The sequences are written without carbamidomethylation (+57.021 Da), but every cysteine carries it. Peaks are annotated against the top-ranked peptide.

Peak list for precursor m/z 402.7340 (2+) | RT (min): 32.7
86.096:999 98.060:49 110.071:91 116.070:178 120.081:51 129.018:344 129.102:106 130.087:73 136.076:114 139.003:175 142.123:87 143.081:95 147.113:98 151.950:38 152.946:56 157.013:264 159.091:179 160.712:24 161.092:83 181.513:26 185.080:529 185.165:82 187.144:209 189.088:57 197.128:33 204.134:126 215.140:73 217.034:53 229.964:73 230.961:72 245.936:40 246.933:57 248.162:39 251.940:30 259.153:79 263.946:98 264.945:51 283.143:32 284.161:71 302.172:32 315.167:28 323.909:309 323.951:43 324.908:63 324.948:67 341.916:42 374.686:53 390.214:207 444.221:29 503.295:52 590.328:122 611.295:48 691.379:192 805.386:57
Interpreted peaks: 86.10: imm(L/I) | 129.10: y1-H2O | 130.09: y1-NH3 | 147.11: y1 | 159.09: imm(W) | 187.14: a2 | 197.13: b2-H2O | 204.13: y2 | 215.14: b2 | 284.16: b3-H2O | 302.17: b3 | 390.21: y3 | 503.30: y4 | 590.33: y5 | 691.38: y6
Best hit: ITSLWGK
Est. probability: 0.99
Modifications: none; Elemental formula: C38H61N9O10; Calculated mass: 803.4541 Da; Precursor error: -0.9 ppm; Intensity explained: 41%; Bond coverage: 6 of 6; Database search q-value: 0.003; Cleavage: one end was not made by the enzyme; Residues the ladder does not order: none

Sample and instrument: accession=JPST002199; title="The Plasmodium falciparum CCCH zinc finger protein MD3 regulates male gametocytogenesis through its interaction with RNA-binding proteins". BioID proximity labelling in gametocytes, streptavidin enrichment of biotinylated proteins, then LC-MS/MS proteomics. Recorded for this sample: organism: Plasmodium falciparum. Proteins were proteolysed with trypsin. Ion dissociation was performed by HCD.